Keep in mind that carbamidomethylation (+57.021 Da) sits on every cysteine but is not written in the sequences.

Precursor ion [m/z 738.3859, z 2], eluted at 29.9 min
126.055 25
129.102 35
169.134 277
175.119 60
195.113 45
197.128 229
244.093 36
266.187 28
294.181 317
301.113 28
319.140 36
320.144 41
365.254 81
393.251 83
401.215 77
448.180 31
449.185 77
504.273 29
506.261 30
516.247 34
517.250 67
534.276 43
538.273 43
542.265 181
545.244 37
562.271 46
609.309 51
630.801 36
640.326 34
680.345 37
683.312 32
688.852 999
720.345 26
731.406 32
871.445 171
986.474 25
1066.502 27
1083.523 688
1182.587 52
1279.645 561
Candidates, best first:
1) VPPVPDYVAHPER (99%)
PTMs: none; Calculated monoisotopic mass: 1474.7569 Da; Error: +0.3 ppm; Intensity explained: 86%; Neutral mass: 1474.757 Da
Identified fragments:
mz,ion
175.119,y1
401.215,y3
538.273,y4
609.309,y5
871.445,y7
986.474,y8
1083.523,y9
542.265,y9^2
1182.587,y10
1279.645,y11
640.326,y11^2
688.852,y12^2
197.128,b2
294.181,b3
393.251,b4
1066.502,y9-17
680.345,y12-17^2
169.134,a2
266.187,a3
365.254,a4
195.113,PP internal
506.261,PPVPD internal
683.312,PDYVAH internal

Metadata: Sample details: run type: standard. Tandem mass spectra were obtained by HCD. Origin: chemical peptide synthesis.